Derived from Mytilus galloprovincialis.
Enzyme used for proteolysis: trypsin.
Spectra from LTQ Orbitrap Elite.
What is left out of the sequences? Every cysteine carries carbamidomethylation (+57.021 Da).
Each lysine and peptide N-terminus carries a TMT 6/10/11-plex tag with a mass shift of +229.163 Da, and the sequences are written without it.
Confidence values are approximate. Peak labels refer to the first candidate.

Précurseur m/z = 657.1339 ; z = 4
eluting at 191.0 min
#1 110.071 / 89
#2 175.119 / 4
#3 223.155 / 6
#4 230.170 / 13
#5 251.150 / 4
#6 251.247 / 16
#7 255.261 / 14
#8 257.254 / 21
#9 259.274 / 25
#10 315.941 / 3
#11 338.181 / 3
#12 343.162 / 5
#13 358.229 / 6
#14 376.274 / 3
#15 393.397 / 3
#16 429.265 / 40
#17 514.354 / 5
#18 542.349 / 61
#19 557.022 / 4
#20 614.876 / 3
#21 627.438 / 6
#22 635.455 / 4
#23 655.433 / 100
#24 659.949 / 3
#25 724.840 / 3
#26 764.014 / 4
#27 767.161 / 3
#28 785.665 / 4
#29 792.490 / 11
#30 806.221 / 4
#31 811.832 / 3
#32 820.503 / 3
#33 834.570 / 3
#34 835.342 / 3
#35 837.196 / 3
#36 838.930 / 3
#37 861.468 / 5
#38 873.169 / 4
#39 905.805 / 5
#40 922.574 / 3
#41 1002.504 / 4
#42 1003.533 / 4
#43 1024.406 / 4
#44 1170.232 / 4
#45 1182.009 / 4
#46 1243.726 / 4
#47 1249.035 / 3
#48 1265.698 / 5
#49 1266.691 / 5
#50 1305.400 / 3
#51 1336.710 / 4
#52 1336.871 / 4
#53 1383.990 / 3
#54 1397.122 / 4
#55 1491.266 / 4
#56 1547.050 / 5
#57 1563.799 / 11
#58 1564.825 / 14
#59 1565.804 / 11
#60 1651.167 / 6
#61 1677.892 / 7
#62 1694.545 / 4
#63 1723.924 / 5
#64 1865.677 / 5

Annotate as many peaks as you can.
175.12 (y1 +R) | 338.18 (y2 +Y) | 1265.70 (y8) | 358.23 (b1 +Q) | 429.27 (b2 +A) | 542.35 (b3 +I) | 655.43 (b4 +L) | 792.49 (b5 +H) | 514.35 (a3) | 627.44 (a4) | 223.16 (int(LH-CO)) | 251.15 (int(LH)) | 343.16 (int(LDN)) | 110.07 (imm H) | 230.17 (intact tag) | 1266.69 (y8 13C)

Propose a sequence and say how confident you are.
QAILHILDNLDLDKLNYR (99%)

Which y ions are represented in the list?
y1, y2 and y8.

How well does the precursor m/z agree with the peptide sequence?
The mass error is +0.4 ppm, as the calculated m/z is 657.1337.

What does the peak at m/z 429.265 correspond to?
For m/z 429.265, the assignment is b2: the first 2 residues (QA), charge 1+.